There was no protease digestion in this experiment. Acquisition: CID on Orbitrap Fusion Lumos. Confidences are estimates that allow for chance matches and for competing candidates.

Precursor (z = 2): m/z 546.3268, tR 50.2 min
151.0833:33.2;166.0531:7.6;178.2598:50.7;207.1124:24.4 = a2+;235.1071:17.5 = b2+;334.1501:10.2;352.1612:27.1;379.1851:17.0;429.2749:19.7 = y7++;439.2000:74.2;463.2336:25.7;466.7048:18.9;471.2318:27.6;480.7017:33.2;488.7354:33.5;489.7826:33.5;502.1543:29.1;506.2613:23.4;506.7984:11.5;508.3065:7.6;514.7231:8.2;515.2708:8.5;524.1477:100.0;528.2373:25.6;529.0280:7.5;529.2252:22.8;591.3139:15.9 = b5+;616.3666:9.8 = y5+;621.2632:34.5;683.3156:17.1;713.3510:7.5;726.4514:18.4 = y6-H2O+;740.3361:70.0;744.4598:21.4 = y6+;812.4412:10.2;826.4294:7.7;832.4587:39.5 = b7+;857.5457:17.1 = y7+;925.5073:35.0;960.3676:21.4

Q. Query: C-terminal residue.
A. Residue: leucine or isoleucine (L/I).

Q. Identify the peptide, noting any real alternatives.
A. AYLKDLQKL - very high, 99%

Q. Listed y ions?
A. y5, y6 and y7.